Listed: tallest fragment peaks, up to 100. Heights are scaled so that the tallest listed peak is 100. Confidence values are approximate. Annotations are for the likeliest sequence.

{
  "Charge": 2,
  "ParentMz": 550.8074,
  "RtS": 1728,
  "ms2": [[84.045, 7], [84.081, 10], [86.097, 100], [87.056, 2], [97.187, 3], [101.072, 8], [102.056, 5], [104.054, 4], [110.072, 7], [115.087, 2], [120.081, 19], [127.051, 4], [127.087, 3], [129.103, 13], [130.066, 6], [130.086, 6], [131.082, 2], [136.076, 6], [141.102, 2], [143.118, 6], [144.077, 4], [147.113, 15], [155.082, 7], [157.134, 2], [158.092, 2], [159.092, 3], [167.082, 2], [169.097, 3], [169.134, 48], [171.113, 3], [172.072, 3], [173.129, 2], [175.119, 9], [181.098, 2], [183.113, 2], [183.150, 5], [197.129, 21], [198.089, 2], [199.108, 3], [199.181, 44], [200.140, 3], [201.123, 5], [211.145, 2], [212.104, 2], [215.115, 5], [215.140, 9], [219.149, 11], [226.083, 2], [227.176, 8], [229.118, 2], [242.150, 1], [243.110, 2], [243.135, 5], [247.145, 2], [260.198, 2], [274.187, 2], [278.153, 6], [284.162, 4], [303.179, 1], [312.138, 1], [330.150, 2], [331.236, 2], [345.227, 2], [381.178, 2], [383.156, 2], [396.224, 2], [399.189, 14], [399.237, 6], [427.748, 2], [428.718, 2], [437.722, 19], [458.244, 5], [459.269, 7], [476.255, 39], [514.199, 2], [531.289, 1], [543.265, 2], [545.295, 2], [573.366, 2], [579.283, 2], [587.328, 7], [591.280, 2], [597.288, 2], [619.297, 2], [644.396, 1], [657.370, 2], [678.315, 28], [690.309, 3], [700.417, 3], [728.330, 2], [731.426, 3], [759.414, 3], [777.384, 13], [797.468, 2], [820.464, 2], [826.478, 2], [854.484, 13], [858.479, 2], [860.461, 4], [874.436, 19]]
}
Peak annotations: 147.113 [y1+ +K], 278.153 [y2+ +M], 476.255 [y4+ +PT], 591.280 [y5+ +D], 678.315 [y6+ +S], 777.384 [y7+ +V], 874.436 [y8+ +P], 437.722 [y8++], 227.176 [b2+ +LI], 129.103 [y1-H2O+], 130.086 [y1-NH3+], 458.244 [y4-H2O+], 428.718 [y8-H2O++], 199.181 [a2+], 169.134 [internal-PV-CO], 171.113 [internal-PT-CO], 181.098 [internal-PT-H2O], 183.150 [internal-IP-CO], 197.129 [internal-PV], 199.108 [internal-PT], 211.145 [internal-IP], 284.162 [internal-PVS], 312.138 [internal-PTM-H2O], 330.150 [internal-PTM], 399.189 [internal-PVSD], 597.288 [internal-PVSDPT], 84.081 [K-NH3 immonium], 86.097 [L/I immonium], 104.054 [M immonium]
Rank 1: LIPVSDPTMK
Probability: 99%
PTMs: none
Molecular formula: C49H85N11O15S
Error: +5.0 ppm
Backbone bonds with an ion: 7 of 9
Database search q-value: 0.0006
Measured neutral mass: 1099.600 Da

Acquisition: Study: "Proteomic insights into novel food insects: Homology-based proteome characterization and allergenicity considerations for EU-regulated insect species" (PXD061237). Recorded for this sample: material: dried whole insect powder. Proteolysis was carried out with trypsin. Data acquired on Q Exactive HF.